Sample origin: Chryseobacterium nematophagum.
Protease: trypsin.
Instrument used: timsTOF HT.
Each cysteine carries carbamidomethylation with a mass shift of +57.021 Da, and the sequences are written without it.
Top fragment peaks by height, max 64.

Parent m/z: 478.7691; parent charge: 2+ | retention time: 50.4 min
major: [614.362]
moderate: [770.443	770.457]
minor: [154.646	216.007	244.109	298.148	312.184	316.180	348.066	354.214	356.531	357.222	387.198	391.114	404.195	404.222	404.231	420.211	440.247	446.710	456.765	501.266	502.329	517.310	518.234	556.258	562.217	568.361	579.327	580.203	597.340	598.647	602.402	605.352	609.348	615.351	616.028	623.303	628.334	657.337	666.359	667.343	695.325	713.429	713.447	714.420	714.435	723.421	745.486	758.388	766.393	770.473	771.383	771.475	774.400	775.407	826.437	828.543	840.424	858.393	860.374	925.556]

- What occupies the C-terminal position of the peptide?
  Arginine, i.e. R.

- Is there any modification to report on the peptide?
  Nope.

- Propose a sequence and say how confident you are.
  WGVPITQR - confident

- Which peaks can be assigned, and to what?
  404.222 y3, 517.310 y4, 614.362 y5, 713.429 y6, 357.222 y6++, 770.457 y7, 244.109 b2, 387.198 y3-NH3, 597.340 y5-NH3

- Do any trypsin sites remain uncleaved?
  No site was missed.

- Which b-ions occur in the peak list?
  b2.

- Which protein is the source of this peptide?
  T9SS C-terminal target domain-containing protein (D1631_04930, A0A3M7TCW8), residues 394 to 401 (other genes whose proteins hold it: 1).

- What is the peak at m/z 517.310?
  Ion: y4. m/z: 517.310. Corresponds to the last 4 residues (ITQR), charge 1+.